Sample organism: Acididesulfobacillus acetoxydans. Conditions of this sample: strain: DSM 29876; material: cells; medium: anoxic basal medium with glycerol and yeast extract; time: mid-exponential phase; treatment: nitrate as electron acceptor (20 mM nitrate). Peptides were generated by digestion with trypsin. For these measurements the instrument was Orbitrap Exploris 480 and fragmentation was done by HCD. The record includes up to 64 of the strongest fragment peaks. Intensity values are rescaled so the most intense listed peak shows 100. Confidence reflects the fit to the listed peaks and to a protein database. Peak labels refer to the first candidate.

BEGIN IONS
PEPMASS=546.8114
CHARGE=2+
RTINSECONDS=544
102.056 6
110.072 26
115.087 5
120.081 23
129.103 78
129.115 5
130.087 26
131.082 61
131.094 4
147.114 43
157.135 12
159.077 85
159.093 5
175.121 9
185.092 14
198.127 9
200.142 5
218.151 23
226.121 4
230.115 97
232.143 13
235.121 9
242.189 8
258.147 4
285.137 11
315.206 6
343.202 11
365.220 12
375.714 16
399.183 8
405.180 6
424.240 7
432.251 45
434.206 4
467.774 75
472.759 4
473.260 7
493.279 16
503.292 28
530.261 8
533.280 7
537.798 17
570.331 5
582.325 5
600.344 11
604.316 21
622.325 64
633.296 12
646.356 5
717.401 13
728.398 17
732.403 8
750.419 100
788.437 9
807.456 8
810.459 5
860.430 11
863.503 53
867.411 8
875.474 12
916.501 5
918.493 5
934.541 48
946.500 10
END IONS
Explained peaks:
Imm-E: 102.056
Imm-F: 120.081
y1-H2O: 129.103
y1-NH3: 130.087
a2: 131.082
y1: 147.114
b2: 159.077
y2-H2O: 200.142
y2: 218.151
b3: 230.115
LK internal: 242.189
KE internal: 258.147
a4: 315.206
b4: 343.202
y3: 365.220
y6++: 375.714
EQF internal: 405.180
y7++: 432.251
y8++: 467.774
y4: 493.279
y9++: 503.292
precursor-H2O++: 537.798
b6-H2O: 582.325
b6: 600.344
y5-H2O: 604.316
y5: 622.325
b7: 728.398
y6-H2O: 732.403
y6: 750.419
y7: 863.503
b8: 875.474
y8: 934.541
b9: 946.500
Best candidate: SAALKEQFAK
Match probability: 99%
Precursor mass error: +9.8 ppm
Intensity explained: 80%
Bond coverage: 9 of 9
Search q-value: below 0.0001
Source protein: Stage 0 sporulation protein A homolog (DEACI_0415, A0A8S0W6N8)
Location: 157-166
Observed mass: 1091.608 Da
Order taken from the database: none